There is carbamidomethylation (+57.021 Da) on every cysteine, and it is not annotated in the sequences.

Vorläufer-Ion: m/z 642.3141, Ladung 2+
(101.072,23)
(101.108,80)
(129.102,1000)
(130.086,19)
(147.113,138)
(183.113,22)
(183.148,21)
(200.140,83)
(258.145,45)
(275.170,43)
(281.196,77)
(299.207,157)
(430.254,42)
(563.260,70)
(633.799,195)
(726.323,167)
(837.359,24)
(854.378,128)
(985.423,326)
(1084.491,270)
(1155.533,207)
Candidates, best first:
- KAVMQYCQQK [99%]
Modifications: only the fixed ones
Theoretical neutral mass: 1282.6162 Da
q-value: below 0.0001
Organism: Pseudomonas putida
Measured neutral mass: 1282.614 Da
Residues the ladder does not order: C7-Q8
Identified fragments:
- y1, 147.113
- y2, 275.170
- y4, 563.260
- y5, 726.323
- y6, 854.378
- y7, 985.423
- y8, 1084.491
- y9, 1155.533
- b2, 200.140
- b3, 299.207
- y1-H2O, 129.102
- y1-NH3, 130.086
- y2-NH3, 258.145
- y6-NH3, 837.359
- b2-NH3, 183.113
- b3-H2O, 281.196
- a1, 101.108
- precursor-NH3++, 633.799
- imm(Q), 101.072

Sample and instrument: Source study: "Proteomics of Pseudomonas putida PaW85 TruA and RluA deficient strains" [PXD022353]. The sample originates from Pseudomonas putida KT2440. Experimental condition: strain: PaW85 (KT2440 isogenic); material: whole cells; genotype: rluA deletion; medium: M9 glucose + casamino acids; time: mid-log phase. Proteins were digested with trypsin. The experiment used LTQ Orbitrap XL as its mass spectrometer.